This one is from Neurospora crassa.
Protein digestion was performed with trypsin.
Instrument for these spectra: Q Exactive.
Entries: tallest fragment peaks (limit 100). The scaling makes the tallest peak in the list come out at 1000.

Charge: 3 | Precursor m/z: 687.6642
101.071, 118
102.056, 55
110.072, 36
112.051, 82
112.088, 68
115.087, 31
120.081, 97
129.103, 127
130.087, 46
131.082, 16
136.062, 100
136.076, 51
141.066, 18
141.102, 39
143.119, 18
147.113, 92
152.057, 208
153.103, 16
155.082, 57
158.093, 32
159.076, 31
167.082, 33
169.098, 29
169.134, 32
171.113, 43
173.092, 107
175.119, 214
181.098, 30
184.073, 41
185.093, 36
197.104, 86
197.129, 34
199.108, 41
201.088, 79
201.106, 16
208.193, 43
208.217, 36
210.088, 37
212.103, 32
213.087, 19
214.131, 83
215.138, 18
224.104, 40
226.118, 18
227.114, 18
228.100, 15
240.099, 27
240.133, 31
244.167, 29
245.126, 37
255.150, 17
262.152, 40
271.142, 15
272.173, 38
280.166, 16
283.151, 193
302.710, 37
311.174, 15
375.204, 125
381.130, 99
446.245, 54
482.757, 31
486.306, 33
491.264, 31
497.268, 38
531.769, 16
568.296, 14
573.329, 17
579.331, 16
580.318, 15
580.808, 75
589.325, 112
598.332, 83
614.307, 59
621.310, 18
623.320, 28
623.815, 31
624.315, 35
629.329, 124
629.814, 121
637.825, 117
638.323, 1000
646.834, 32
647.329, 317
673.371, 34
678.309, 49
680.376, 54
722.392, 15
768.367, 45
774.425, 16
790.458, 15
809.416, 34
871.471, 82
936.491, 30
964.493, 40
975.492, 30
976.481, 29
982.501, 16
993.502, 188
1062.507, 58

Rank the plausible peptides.
1. AEQEART[Phospho]PVQPTGGLAPMK - 0.98

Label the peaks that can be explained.
y1-H2O 129.103; y3 375.204; imm Q 101.071; y12-H2O++ 589.325; a2 173.092; y1 147.113; y12++ 598.332; y9 871.471; b2 201.088; imm R-NH3 112.088; imm E 102.056; y4 446.245; y1-NH3 130.087; b7-H3PO4 768.367; b9-H3PO4 964.493; y7 673.371; y10-H2O++ 491.264; y10-NH3 982.501; y8 774.425; y5++ 280.166

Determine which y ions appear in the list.
y1, y3, y4, y5, y7, y8, y9 and y12.

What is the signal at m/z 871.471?
The peak at m/z 871.471 belongs to y9, i.e. the last 9 residues (PTGGLAPMK), charge 1+.

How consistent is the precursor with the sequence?
The expected m/z is 687.6660, making the error -2.6 ppm.

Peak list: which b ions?
b2.